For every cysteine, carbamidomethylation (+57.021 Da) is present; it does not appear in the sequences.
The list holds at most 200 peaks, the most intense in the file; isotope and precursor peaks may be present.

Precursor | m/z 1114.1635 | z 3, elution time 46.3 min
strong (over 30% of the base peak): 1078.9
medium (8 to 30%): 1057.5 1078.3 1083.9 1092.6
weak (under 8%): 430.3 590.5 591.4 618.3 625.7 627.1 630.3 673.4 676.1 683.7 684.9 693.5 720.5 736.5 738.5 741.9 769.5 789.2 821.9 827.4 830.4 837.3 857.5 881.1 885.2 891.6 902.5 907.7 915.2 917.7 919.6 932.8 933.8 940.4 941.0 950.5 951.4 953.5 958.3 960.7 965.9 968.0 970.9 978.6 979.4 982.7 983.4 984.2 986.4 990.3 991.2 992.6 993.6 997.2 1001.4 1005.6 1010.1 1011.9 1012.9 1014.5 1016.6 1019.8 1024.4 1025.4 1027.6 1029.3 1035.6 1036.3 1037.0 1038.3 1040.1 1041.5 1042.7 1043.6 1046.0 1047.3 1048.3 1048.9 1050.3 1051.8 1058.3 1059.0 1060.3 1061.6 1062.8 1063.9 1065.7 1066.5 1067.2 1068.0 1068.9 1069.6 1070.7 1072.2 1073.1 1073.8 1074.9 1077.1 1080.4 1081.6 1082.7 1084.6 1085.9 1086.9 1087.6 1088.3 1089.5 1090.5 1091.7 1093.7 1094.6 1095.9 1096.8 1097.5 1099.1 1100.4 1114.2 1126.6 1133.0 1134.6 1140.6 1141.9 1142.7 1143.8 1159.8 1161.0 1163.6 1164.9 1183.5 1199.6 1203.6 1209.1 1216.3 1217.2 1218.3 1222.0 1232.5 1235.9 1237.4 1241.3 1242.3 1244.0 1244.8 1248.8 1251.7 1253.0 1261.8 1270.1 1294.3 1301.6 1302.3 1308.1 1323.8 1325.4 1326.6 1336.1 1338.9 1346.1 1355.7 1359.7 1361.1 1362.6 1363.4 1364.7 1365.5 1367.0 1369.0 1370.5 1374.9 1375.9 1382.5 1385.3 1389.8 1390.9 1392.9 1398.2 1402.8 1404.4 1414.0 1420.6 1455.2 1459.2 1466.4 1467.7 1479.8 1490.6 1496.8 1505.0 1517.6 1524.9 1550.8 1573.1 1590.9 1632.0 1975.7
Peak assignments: -
Proposed peptides: unassigned

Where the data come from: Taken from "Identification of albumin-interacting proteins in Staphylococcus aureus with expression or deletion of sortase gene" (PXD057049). Organism: Staphylococcus aureus. Recorded for this sample: genotype: wild type; treatment: albumin bait; extract: albumin pull-down. Digestion protease: trypsin. MS instrument: LTQ Orbitrap Elite | fragmentation: CID. MS2 resolution: low (0.5 m/z tolerance).